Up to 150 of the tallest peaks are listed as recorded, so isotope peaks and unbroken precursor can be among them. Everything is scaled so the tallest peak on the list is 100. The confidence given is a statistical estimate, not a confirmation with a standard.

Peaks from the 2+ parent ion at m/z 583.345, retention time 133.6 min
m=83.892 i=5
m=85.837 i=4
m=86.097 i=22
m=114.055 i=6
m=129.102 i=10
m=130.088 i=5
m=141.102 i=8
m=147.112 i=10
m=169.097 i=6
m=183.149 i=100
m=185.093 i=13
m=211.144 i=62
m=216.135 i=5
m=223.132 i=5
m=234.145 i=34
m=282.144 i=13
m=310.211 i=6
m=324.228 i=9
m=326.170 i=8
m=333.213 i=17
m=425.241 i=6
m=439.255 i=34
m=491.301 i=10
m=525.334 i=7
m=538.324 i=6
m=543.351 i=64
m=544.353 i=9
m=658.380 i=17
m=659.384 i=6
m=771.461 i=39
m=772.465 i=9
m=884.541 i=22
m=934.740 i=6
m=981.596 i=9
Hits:
- (ac)-AAPLLDPLVSK (prob. 0.99)
Modifications: acetylation on the N-terminus | Theoretical neutral mass: 1164.6754 Da | Backbone bonds with an ion: 9 of 10 | Protein match: Uncharacterized protein (CHLRE_17g696550v5, A0A2K3CNM3) | Species: Chlamydomonas reinhardtii | Measured neutral mass: 1164.675 Da | Order not shown by the fragments: P7-L8
Annotation: [(86.10, "imm L/I"), (114.06, "b1"), (129.10, "y1-H2O"), (130.09, "y1-NH3"), (141.10, "internal AP-CO"), (147.11, "y1"), (169.10, "internal AP"), (183.15, "internal PL-CO"), (185.09, "b2"), (211.14, "internal PL"), (216.14, "y2-H2O"), (234.15, "y2"), (282.14, "b3"), (310.21, "internal PLV"), (324.23, "internal PLL"), (326.17, "internal LDP"), (333.21, "y3"), (425.24, "internal DPLV"), (439.26, "internal PLLD"), (491.30, "y9++"), (525.33, "y5-H2O"), (543.35, "y5"), (544.35, "y5 13C"), (658.38, "y6"), (659.38, "y6 13C"), (771.46, "y7"), (772.47, "y7 13C"), (884.54, "y8"), (981.60, "y9")]

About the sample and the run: Organism: Chlamydomonas reinhardtii. The protease used was trypsin. Note that the instrument was Q Exactive.